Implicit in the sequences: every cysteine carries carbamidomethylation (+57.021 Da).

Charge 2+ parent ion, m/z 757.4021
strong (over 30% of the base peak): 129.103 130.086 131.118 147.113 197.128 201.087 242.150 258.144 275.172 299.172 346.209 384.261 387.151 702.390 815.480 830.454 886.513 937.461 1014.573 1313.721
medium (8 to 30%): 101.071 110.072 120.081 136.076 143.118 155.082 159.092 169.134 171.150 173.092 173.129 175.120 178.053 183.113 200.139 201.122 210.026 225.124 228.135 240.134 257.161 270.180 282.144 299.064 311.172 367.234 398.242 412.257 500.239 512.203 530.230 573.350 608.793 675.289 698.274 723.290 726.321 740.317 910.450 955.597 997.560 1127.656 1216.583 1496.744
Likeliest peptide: AEADLQALEQAARK, 0.99
Calculated monoisotopic mass: 1512.7896 Da
Precursor error: +0.0 ppm
Share of listed intensity explained: 36%
Cleavages seen: 8 of 13
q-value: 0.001
Residues whose order the peaks leave open: A1-E2, A3-D4, Q10-R13
Explained peaks: 147.11 (y1+), 573.35 (y5+), 702.39 (y6+), 815.48 (y7+), 886.51 (y8+), 1014.57 (y9+), 1127.66 (y10+), 1313.72 (y12+), 201.09 (b2+), 387.15 (b4+), 500.24 (b5+), 129.10 (y1-H2O+), 130.09 (y1-NH3+), 997.56 (y9-NH3+), 173.09 (a2+), 101.07 (Q immonium)

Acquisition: Proteins were digested with trypsin. Peaks come from MaxQuant's processed lists, in which most multiply charged fragments are given as 1+.